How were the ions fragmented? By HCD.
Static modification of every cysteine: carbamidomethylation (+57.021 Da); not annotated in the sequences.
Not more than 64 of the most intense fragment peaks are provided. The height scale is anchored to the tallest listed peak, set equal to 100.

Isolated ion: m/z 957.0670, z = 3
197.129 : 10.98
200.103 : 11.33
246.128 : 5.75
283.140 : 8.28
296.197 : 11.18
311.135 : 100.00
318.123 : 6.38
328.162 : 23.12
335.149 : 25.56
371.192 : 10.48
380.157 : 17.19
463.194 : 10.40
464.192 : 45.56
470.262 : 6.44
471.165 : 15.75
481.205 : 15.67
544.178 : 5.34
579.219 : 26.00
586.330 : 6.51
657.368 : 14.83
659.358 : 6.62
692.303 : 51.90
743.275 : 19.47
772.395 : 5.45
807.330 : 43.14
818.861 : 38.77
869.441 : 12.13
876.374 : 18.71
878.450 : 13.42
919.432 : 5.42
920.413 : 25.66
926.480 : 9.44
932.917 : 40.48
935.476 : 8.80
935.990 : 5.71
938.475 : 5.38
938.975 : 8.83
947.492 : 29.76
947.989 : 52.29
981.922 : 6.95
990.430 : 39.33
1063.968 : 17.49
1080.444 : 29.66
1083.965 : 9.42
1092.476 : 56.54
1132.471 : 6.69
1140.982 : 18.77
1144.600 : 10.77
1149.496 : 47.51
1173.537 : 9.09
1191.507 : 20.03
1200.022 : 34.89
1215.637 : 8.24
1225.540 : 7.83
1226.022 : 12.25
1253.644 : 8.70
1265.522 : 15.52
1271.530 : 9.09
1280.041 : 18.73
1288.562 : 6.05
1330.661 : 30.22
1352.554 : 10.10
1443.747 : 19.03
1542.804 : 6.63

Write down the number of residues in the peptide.
Number of residues: 24.

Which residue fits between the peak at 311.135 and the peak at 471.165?
The spacing of 160.030 matches cysteine (C) with carbamidomethylation, whose residue mass is 160.031.

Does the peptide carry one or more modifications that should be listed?
Yes. Modification entry: cyclisation to pyroglutamate on the N-terminus.

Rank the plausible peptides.
(-17.03)-QAQCTNGFDLDRQSGQCLDIDECR
Estimated confidence: almost certain, 99%

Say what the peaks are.
200.103: int(AQ); 283.140: a3; 311.135: b3; 318.123: y2-NH3; 335.149: y2; 464.192: y3; 471.165: b4; 579.219: y4; 692.303: y5; 743.275: b7; 807.330: y6; 818.861: y13++; 876.374: y14++; 920.413: y7; 932.917: y15++; 981.922: y16-NH3++; 990.430: y16++; 1063.968: y17++; 1080.444: y8; 1083.965: y18-NH3++; 1092.476: y18++; 1140.982: y19-NH3++; 1149.496: y19++; 1191.507: y20-NH3++; 1200.022: y20++; 1265.522: y10; 1271.530: y21-NH3++; 1280.041: y21++; 1352.554: y11

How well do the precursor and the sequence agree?
The calculated m/z is 957.0693, so the error is -2.4 ppm.

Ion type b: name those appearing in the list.
b3, b4 and b7.

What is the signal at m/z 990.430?
m/z: 990.430 | Ion: y16++ | Description: the last 16 residues (DLDRQSGQCLDIDECR), charge 2+